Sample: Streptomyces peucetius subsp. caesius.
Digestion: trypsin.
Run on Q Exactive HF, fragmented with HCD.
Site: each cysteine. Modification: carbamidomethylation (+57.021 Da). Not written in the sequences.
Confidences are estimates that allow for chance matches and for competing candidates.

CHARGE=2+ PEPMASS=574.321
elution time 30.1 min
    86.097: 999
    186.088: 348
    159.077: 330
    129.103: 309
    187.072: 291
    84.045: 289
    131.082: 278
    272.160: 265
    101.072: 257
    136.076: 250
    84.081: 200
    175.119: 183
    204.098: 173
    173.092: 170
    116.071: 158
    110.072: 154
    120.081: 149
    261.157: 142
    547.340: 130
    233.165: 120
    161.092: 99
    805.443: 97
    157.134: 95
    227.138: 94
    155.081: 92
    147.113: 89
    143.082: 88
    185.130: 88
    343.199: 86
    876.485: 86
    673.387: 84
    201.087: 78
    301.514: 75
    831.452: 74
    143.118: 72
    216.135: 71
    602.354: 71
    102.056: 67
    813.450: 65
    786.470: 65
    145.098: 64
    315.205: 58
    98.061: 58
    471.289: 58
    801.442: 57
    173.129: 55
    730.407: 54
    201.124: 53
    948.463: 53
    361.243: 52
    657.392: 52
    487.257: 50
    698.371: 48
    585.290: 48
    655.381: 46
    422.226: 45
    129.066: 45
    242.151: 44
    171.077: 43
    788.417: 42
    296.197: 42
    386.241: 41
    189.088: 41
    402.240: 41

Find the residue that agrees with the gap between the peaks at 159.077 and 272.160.
The gap amounts to 113.083; the matching residue is leucine or isoleucine (L/I) at residue mass 113.084.

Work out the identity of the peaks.
204.098 = y2 +QG, 805.443 = y8, 876.485 = y9 +A, 159.077 = b2 +SA, 272.160 = b3 +L, 343.199 = b4 +A, 657.392 = b7 +SKV, 831.452 = b9 +SS, 186.088 = y2-H2O, 187.072 = y2-NH3, 788.417 = y8-NH3, 813.450 = b9-H2O, 131.082 = a2, 315.205 = a4, 386.241 = ASKV internal, 84.045 = imm(Q-NH3), 84.081 = imm(K-NH3), 86.097 = imm(L/I), 101.072 = imm(Q)

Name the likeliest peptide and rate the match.
SALASKVSSLQG
Confidence in the match: 99%

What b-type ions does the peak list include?
b2, b3, b4, b7 and b9.

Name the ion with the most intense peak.
The ion observed at m/z 86.097 is imm(L/I). It represents the immonium ion of leucine or isoleucine.

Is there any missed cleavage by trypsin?
Number missed: 1, directly after K6.

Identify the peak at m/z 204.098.
m/z 204.098 is due to y2, that is, the last 2 residues (QG), charge 1+.